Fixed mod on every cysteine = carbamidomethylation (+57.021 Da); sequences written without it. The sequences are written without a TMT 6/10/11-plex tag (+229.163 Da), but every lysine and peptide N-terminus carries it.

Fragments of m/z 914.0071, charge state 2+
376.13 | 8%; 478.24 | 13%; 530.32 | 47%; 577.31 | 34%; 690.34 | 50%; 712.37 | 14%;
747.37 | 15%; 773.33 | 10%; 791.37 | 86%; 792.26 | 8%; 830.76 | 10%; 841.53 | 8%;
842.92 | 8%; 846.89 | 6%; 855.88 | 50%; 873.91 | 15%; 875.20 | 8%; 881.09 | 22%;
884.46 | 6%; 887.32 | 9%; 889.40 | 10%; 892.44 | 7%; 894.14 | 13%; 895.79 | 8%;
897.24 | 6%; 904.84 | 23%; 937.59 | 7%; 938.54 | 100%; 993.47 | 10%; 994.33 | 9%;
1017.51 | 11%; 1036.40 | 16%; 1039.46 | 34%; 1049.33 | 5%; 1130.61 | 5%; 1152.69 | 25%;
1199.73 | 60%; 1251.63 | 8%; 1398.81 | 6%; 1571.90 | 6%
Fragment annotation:
y1 376.13
b2 478.24
y3 530.32
b3 577.31
b4 690.34
y5-H3PO4 712.37
b5-H2O 773.33
b5 791.37
b5 isotope 792.26
y6-H3PO4 841.53
prec-H2O++ 904.84
y7-H3PO4 938.54
b7 1017.51
y7 1036.40
y8-H3PO4 1039.46
b8 1130.61
y9-H3PO4 1152.69
b9-H3PO4 1199.73
y10-H3PO4 1251.63
y11-H3PO4 1398.81
Top hit: TFVLTPELS[Phospho]PGK
Confidence: near certain, 99%
Modified residues: phosphorylation on S9
Chemical formula: C76[13C]8H138N15[15N]2O25P
Theoretical neutral mass: 1825.9996 Da
Mass error: -0.0 ppm
Cleavages seen: 8 of 11
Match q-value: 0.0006
Protein: Mdm2-binding protein (MTBP, Q96DY7)
Position in protein: 631-642
Measured neutral mass: 1826.000 Da

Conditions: The biological material was derived from Homo sapiens. Enzyme used for proteolysis: trypsin. Fragmentation was carried out by CID, with Orbitrap Fusion Lumos as the instrument. Fragments were measured at unit resolution, so match them within 0.5 m/z.